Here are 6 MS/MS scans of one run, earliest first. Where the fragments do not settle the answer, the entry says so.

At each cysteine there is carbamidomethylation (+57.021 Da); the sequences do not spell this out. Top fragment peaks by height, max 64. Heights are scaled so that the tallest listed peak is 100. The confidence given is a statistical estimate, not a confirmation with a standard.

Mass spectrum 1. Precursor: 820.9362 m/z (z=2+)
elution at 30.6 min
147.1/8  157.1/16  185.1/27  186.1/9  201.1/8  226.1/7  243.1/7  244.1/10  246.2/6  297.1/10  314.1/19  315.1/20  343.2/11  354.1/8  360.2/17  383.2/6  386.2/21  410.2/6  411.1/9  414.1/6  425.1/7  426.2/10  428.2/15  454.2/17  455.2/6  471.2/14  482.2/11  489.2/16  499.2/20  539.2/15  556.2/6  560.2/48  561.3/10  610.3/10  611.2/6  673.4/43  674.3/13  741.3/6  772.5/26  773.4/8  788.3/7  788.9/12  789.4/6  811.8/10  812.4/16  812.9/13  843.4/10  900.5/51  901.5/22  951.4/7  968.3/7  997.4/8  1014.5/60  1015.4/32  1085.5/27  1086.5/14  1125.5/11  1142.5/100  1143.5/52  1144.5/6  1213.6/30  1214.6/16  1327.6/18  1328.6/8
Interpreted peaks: nothing assigned
Top hit: not identified

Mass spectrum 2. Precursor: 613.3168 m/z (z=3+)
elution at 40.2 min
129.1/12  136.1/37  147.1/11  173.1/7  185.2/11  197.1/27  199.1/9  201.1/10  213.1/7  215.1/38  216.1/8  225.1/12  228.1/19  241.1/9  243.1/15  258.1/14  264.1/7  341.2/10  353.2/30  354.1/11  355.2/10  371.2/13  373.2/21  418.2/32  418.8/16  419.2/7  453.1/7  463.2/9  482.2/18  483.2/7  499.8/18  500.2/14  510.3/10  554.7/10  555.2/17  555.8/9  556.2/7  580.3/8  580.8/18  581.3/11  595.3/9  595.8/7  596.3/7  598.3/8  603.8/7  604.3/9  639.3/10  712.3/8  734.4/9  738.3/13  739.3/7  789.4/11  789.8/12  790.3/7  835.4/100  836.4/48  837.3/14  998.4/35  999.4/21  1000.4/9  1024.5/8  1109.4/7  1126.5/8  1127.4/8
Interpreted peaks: nothing assigned
Top hit: unassigned

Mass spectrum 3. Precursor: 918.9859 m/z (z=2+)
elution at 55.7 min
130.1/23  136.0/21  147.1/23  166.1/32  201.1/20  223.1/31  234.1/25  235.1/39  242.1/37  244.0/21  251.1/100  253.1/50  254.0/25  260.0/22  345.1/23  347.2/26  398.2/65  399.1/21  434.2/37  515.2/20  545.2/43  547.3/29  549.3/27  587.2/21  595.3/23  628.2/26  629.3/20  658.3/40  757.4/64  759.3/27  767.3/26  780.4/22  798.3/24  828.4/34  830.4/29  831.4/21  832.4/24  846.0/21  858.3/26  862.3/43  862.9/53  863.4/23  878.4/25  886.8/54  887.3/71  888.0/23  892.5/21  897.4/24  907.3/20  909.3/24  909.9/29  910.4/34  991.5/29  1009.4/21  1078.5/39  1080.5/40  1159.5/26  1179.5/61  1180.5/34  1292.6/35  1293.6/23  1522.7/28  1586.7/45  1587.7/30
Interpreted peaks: nothing assigned
Top hit: unidentified

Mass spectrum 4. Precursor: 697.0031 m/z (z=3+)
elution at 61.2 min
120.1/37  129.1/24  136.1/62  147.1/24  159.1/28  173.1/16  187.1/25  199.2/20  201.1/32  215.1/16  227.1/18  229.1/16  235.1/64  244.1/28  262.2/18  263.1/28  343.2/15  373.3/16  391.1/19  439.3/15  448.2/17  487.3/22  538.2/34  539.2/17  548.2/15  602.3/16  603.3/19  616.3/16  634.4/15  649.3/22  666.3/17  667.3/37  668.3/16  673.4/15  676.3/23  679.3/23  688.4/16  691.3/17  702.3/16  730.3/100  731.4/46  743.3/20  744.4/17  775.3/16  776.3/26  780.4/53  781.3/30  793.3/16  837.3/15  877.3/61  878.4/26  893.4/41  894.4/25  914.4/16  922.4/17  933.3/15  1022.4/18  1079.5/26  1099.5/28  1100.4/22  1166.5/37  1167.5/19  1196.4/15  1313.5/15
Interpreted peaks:
147.1: y1 +K
262.2: y2 +D
391.1: y3 +E
538.2: y4 +F
667.3: y5 +E
780.4: y6 +L
893.4: y7 +L
1022.4: y8 +E
1079.5: y9 +G
1166.5: y10 +S
1313.5: y11 +M(+15.99)
263.1: b2 +VY
548.2: b5 +GLD
676.3: b6 +Q
775.3: b7 +V
922.4: b8 +M(+15.99)
776.3: b14++
914.4: b16++ +FE
129.1: y1-H2O
244.1: y2-H2O
649.3: y5-H2O
702.3: b13-H2O++
235.1: a2
120.1: immonium F
136.1: immonium Y
668.3: y5 isotope
781.3: y6 isotope
894.4: y7 isotope
1167.5: y10 isotope
Top hit: VYGLDQVM(+15.99)SGELLEFEDK isolated at M+1
Certainty: very high, 99%

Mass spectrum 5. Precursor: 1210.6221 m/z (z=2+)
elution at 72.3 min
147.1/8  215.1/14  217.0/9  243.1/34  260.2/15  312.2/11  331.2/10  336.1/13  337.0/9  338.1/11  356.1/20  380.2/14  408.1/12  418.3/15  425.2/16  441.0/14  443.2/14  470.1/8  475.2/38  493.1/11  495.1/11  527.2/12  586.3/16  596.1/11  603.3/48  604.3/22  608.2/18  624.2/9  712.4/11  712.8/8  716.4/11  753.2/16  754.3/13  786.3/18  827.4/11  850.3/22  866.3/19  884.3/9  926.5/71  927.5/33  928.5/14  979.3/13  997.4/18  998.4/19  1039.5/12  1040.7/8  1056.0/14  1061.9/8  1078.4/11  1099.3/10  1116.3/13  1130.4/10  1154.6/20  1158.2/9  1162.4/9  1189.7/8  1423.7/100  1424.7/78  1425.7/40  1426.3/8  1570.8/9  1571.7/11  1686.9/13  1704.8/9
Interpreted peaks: nothing assigned
Top hit: unassigned

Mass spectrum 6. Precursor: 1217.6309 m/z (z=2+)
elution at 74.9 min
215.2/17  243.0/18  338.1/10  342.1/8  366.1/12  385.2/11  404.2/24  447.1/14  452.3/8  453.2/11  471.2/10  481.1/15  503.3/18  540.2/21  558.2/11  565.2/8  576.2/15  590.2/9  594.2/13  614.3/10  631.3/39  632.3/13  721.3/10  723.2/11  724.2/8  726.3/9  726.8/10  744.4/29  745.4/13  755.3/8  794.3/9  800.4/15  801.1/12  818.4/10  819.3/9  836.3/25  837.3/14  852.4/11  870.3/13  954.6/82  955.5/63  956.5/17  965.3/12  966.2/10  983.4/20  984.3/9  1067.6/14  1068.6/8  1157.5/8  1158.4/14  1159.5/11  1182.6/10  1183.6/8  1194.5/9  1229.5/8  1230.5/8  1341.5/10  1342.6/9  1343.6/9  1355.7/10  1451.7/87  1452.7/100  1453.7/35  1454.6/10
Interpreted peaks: nothing assigned
Top hit: unassigned

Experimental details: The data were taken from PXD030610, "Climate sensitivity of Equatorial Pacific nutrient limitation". Surface-seawater microbial communities were sampled at five major sites along a tropical Pacific transect running from iron-limited to nitrogen-limited waters, alongside nutrient-addition bioassays and fluorescence measurements. The metaproteomes, focused on Prochlorococcus nutrient-stress and photosystem proteins, were compared across the iron-to-nitrogen limitation transition. 100–120 l seawater filtered on 3 µm and 0.2 µm filters; SDS/HEPES extraction, magnetic bead (SP3) cleanup, trypsin digestion; C18 nanoLC, 100-min gradient, Orbitrap Fusion DDA with ion-trap MS/MS; label-free spectral counting. Recorded for this sample: organism: marine plankton community; material: filtered near-surface seawater particles. The peptides result from digestion with trypsin. The mass spectrometer was Orbitrap Fusion. Fragment masses are of low resolution, good to about 0.5 m/z.